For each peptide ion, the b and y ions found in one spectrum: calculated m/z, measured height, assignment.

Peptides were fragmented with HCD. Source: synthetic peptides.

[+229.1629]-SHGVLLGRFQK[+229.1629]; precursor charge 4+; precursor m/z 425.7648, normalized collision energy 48
227.634 / 1000 (b2 2+)
256.145 / 240 (b3 2+)
305.679 / 30 (b4 2+)
317.202 / 510 (b1)
376.276 / 230 (y1)
432.766 / 60 (y5 2+)
454.261 / 220 (b2)
489.308 / 100 (y6 2+)
504.334 / 120 (y2)
511.283 / 430 (b3)
545.850 / 50 (y7 2+)
610.351 / 60 (b4)
651.403 / 110 (y3)

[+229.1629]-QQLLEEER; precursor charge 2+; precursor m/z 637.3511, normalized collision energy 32
175.119 / 600 (y1)
304.162 / 1000 (y2)
358.229 / 290 (b1)
433.204 / 270 (y3)
486.287 / 280 (b2)
562.247 / 70 (y4)
599.371 / 370 (b3)
675.331 / 100 (y5)
712.456 / 390 (b4)
788.415 / 140 (y6)
841.498 / 590 (b5)
916.473 / 240 (y7)
970.541 / 820 (b6)
1099.583 / 360 (b7)

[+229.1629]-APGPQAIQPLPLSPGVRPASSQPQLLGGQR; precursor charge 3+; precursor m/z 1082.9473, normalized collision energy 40
175.119 / 310 (y1)
301.207 / 830 (b1)
303.178 / 20 (y2)
360.199 / 40 (y3)
398.260 / 70 (b2)
417.220 / 140 (y4)
455.282 / 260 (b3)
530.305 / 90 (y5)
552.334 / 10 (b4)
643.389 / 50 (y6)
680.393 / 220 (b5)
747.910 / 30 (y14 2+)
751.430 / 460 (b6)
771.447 / 30 (y7)
797.445 / 20 (y15 2+)
825.955 / 20 (y16 2+)
864.514 / 240 (b7)
868.500 / 310 (y8)
874.482 / 210 (y17 2+)
917.998 / 70 (y18 2+)
955.065 / 10 (b17 2+)
974.540 / 50 (y19 2+)
992.573 / 280 (b8)
996.559 / 70 (y9)
1023.066 / 400 (y20 2+)
1079.608 / 60 (y21 2+)
1083.591 / 100 (y10)
1089.625 / 20 (b9)
1128.135 / 1000 (y22 2+)
1170.623 / 90 (y11)
1192.164 / 310 (y23 2+)
1202.709 / 50 (b10)
1241.660 / 40 (y12)
1248.706 / 220 (y24 2+)
1284.224 / 160 (y25 2+)
1302.727 / 10 (b24 2+)
1338.712 / 490 (y13)
1348.254 / 40 (y26 2+)
1396.780 / 60 (y27 2+)
1473.817 / 370 (y29 2+)
1536.861 / 40 (b29 2+)

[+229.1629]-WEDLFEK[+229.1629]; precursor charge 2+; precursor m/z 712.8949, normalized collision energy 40
376.276 / 600 (y1)
416.250 / 250 (b1)
505.318 / 280 (y2)
545.292 / 260 (b2)
652.387 / 290 (y3)
660.319 / 1000 (b3)
765.471 / 450 (y4)
773.403 / 300 (b4)
880.498 / 180 (y5)
920.472 / 210 (b5)
1009.540 / 210 (y6)
1049.514 / 160 (b6)

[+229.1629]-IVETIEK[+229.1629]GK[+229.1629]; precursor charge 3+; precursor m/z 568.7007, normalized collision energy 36
343.254 / 611 (b1)
376.276 / 361 (y1)
395.781 / 306 (y3 2+)
433.297 / 333 (y2)
442.323 / 222 (b2)
460.302 / 139 (y4 2+)
516.845 / 167 (y5 2+)
567.368 / 306 (y6 2+)
571.365 / 250 (b3)
631.890 / 417 (y7 2+)
636.402 / 167 (b7 2+)
664.913 / 56 (b8 2+)
672.413 / 194 (b4)
681.424 / 1000 (y8 2+)
785.497 / 111 (b5)
790.555 / 56 (y3)
914.540 / 167 (b6)
919.598 / 83 (y4)
1032.682 / 56 (y5)
1133.729 / 56 (y6)
1262.772 / 56 (y7)

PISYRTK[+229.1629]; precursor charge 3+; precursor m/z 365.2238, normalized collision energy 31
211.144 / 30 (b2)
317.216 / 10 (y3 2+)
376.276 / 110 (y1)
398.748 / 40 (y4 2+)
442.264 / 1000 (y5 2+)
477.323 / 130 (y2)
498.806 / 890 (y6 2+)

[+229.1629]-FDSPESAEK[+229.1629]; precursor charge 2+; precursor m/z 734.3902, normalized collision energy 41
376.276 / 370 (y1)
377.239 / 200 (b1)
492.266 / 1000 (b2)
505.318 / 160 (y2)
576.355 / 140 (y3)
579.298 / 270 (b3)
663.387 / 220 (y4)
676.350 / 30 (b4)
792.430 / 50 (y5)
805.393 / 140 (b5)
889.483 / 200 (y6)
892.425 / 120 (b6)
963.462 / 70 (b7)
976.515 / 160 (y7)
1091.542 / 60 (y8)
1092.505 / 80 (b8)

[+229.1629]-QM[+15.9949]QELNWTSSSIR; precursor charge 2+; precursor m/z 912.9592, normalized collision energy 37
175.119 / 784 (y1)
288.203 / 135 (y2)
358.229 / 1000 (b1)
375.235 / 135 (y3)
462.267 / 135 (y4)
505.264 / 81 (b2)
532.280 / 81 (y9 2+)
549.299 / 270 (y5)
633.323 / 108 (b3)
650.347 / 189 (y6)
762.365 / 135 (b4)
836.426 / 216 (y7)
875.449 / 108 (b5)
950.469 / 216 (y8)
989.492 / 162 (b6)
1063.553 / 324 (y9)
1175.572 / 54 (b7)
1192.596 / 162 (y10)
1320.654 / 189 (y11)

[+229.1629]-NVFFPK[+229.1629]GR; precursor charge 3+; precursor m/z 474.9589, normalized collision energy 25
175.119 / 480 (y1)
232.140 / 50 (y2)
343.729 / 340 (y4 2+)
344.213 / 200 (b1)
417.263 / 110 (y5 2+)
443.282 / 750 (b2)
490.798 / 210 (y6 2+)
540.332 / 300 (y7 2+)
590.350 / 1000 (b3)
596.368 / 440 (b6 2+)
624.879 / 780 (b7 2+)
686.451 / 170 (y4)
737.418 / 440 (b4)
833.519 / 60 (y5)

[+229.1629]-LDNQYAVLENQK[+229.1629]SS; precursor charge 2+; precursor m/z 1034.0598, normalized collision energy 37
343.254 / 140 (b1)
458.281 / 380 (b2)
550.340 / 120 (y3)
567.322 / 190 (y8 2+)
572.324 / 140 (b3)
678.398 / 100 (y4)
700.383 / 190 (b4)
792.441 / 110 (y5)
863.446 / 180 (b5)
921.484 / 90 (y6)
934.483 / 230 (b6)
938.022 / 40 (b12 2+)
1033.552 / 190 (b7)
1034.568 / 1000 (y7)
1133.636 / 50 (y8)
1146.636 / 50 (b8)
1204.673 / 70 (y9)
1275.678 / 30 (b9)
1367.737 / 40 (y10)
1389.721 / 20 (b10)

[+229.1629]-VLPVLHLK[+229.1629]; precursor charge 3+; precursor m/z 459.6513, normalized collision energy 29
313.713 / 800 (y3 2+)
329.239 / 70 (b1)
370.255 / 110 (y4 2+)
376.276 / 630 (y1)
442.323 / 410 (b2)
444.797 / 320 (b6 2+)
468.316 / 60 (y6 2+)
489.360 / 1000 (y2)
501.339 / 80 (b7 2+)
524.858 / 50 (y7 2+)
539.375 / 60 (b3)
626.419 / 430 (y3)
638.444 / 720 (b4)
739.503 / 60 (y4)
751.528 / 760 (b5)